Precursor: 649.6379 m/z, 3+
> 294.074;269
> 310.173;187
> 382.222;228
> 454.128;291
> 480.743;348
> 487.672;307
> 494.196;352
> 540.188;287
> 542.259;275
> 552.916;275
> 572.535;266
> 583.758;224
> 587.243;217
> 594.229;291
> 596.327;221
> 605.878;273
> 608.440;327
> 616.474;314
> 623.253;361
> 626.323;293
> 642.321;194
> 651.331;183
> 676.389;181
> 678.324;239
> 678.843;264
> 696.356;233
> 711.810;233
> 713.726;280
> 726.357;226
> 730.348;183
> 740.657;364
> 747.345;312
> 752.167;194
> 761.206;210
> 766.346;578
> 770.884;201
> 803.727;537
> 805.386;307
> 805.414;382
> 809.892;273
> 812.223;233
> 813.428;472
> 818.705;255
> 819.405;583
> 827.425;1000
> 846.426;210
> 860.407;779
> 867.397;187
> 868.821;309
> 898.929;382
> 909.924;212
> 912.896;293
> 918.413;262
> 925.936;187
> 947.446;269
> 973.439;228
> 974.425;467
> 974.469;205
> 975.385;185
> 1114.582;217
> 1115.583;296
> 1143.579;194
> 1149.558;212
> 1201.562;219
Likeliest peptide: LNFHPSYNINRPSIC(cam)D
Conf.: 99%
Error: -9.5 ppm | Matched intensity: 23% | Observed mass: 1945.892 Da
Explained peaks: 294.07 -> y2; 494.20 -> y4; 678.32 -> b6-H2O; 678.84 -> b11++; 696.36 -> b6; 747.35 -> y6; 770.88 -> b13++; 827.43 -> b14++; 860.41 -> y14++; 898.93 -> b15-NH3++; 973.44 -> b8; 974.47 -> y8

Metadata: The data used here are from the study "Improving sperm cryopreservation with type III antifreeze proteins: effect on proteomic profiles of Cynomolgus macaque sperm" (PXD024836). Conditions of this sample: organism: Macaca fascicularis; material: sperm. Protease used: trypsin. Recorded on timsTOF Pro.